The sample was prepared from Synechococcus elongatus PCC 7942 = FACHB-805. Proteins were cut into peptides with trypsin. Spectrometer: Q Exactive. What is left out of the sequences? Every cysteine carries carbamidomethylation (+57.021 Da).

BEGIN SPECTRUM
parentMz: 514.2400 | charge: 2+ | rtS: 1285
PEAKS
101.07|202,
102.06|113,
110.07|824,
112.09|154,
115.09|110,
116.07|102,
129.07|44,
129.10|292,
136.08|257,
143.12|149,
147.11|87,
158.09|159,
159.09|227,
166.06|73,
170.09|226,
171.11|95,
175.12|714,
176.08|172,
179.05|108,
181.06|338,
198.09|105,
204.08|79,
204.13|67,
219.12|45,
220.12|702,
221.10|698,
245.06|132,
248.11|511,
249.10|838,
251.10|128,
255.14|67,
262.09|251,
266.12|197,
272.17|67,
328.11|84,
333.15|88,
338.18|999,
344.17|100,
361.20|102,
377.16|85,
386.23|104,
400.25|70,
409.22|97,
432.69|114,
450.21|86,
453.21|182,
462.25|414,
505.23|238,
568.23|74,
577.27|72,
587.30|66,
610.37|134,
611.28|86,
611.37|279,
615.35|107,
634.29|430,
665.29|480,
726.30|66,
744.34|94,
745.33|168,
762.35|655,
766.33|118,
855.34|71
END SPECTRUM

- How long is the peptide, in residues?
  Length: 8 residues.

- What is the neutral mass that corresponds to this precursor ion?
  1026.465 Da, i.e. (m/z − 1.00728) × 2.

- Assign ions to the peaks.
  175.12 -> y1 | 361.20 -> y2 | 462.25 -> y3 | 577.27 -> y4 | 634.29 -> y5 | 762.35 -> y6 | 450.21 -> y7(2+) | 266.12 -> b2 | 158.09 -> y1-NH3 | 344.17 -> y2-NH3 | 744.34 -> y6-H2O | 745.33 -> y6-NH3 | 248.11 -> b2-H2O | 249.10 -> b2-NH3 | 377.16 -> b3-NH3 | 101.07 -> a1 | 505.23 -> p-H2O(2+) | 110.07 -> imm H | 112.09 -> imm R-NH3 | 159.09 -> imm W

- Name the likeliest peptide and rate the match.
  QHQGDTWR
Match confidence: near certain

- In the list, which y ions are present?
  y1, y2, y3, y4, y5, y6 and y7.

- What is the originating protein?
  Homoserine dehydrogenase (Synpcc7942_2090, Q31LE9), residues 265 to 272; it is shared, with other genes numbering 2.

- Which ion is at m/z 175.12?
  For m/z 175.12, the assignment is y1: the last residue (R), charge 1+.